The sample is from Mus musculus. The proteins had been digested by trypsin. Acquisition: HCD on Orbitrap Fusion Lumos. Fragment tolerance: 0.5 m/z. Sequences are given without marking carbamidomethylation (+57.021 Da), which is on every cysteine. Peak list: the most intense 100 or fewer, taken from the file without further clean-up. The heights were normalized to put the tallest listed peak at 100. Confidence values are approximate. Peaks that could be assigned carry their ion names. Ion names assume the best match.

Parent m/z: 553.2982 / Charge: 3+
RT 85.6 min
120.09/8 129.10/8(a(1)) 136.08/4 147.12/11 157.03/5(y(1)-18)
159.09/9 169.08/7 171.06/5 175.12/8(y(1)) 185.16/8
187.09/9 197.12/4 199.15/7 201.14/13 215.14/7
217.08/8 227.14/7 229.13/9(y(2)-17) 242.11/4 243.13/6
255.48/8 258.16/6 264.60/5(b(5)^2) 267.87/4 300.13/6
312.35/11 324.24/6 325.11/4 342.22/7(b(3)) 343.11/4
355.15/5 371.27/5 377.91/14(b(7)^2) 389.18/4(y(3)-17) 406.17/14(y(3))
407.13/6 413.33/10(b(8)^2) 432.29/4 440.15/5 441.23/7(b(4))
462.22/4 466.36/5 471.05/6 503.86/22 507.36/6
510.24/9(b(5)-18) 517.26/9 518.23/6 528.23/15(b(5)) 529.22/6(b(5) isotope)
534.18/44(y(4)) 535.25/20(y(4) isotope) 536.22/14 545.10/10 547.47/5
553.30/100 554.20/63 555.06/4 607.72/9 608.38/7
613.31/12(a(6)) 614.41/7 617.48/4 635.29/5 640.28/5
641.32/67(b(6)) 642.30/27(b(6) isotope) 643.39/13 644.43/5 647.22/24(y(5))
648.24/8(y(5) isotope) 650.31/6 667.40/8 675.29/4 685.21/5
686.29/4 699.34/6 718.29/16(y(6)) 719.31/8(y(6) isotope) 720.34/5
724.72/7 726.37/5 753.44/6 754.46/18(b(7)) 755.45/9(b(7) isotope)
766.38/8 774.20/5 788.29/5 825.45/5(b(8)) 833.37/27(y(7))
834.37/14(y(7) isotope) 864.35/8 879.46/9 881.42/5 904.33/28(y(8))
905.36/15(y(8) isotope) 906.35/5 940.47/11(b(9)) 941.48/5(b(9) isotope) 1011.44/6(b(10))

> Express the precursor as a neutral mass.
Mass (neutral) 1656.873 Da, computed as (m/z − 1.00728) × 3.

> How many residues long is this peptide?
It has 15 residues.

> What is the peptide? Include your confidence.
RANVSIIADAIQCAR
Confidence in the match: very high

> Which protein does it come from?
MAGE family member B6B1 (Mageb6b2, A2AHM1), residues 93 to 107; number of other genes with the same peptide: 1.